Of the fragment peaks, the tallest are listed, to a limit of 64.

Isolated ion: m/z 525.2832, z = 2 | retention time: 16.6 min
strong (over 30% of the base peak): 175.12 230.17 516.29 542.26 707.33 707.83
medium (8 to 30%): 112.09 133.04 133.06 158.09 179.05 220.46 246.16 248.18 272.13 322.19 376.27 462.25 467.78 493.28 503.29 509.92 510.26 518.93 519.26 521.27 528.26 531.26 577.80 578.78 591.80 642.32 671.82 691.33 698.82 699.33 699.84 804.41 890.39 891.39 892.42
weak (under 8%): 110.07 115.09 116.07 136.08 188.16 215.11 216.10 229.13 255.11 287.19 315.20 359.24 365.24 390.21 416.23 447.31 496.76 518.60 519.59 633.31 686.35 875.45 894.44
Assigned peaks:
* 175.12 = y1
* 230.17 = intact tag
* 158.09 = y1-NH3
* 691.33 = b4
* 112.09 = imm(R-NH3)
* 246.16 = y2
* 804.41 = b5
* 875.45 = b6
* 229.13 = y2-NH3
* 359.24 = y3
Proposed peptide: (tmt)-MSNELAR (0.95)
Calculated mass: 1048.5538 Da; Error: -1.9 ppm; Explained intensity: 25%; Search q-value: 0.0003; Precursor neutral mass: 1048.552 Da

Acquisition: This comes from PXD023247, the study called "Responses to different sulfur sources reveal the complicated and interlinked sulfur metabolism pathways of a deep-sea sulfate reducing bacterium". The sample derives from Oceanidesulfovibrio marinus. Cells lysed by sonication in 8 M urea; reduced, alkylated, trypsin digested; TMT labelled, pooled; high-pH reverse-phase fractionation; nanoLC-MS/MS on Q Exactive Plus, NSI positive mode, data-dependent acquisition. Recorded for this sample: run type: fraction series; strain: CS1; material: cells. The protein sample was treated with trypsin for digestion. Run on Q Exactive Plus, fragmented with HCD.